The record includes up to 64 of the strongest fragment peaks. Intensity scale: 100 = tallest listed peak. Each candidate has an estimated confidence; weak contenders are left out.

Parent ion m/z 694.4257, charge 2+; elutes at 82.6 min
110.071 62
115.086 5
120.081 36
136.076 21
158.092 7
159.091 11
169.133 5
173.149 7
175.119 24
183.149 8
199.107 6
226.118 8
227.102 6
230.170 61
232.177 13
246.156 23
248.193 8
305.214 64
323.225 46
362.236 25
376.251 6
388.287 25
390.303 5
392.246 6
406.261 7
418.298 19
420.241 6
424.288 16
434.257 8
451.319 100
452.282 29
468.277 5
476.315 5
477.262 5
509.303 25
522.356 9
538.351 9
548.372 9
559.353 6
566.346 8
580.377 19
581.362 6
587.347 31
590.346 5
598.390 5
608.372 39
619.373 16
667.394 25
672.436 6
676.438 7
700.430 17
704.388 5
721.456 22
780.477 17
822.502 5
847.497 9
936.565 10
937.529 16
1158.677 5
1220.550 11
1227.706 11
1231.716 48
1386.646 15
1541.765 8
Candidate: (tmtpro)-FGVITDK(tmtpro)
How sure: 99%
Elemental formula: C52[13C]14H108N10[15N]4O17
Calculated monoisotopic mass: 1386.8368 Da
Matched intensity: 39%
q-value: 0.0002
From protein: Thioredoxin domain-containing protein 11 (Txndc11, Q8K2W3)
Protein's organism: Mus musculus
Observed mass: 1386.837 Da
Order not shown by the fragments: none
Identified fragments: 120.08 = immonium F | 305.21 = cleaved tag | 424.29 = a1 | 451.32 = y1 | 452.28 = b1 | 509.30 = b2 | 566.35 = y2 | 580.38 = a3 | 608.37 = b3 | 667.39 = y3 | 721.46 = b4 | 780.48 = y4 | 822.50 = b5 | 936.57 = y6 | 937.53 = b6

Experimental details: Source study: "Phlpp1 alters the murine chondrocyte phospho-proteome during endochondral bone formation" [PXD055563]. The biological material was derived from Mus musculus. Experimental condition: material: chondrocytes; extract: total protein (unenriched); fraction: 03. The proteins were cleaved with trypsin. The instrument was Orbitrap Fusion Lumos.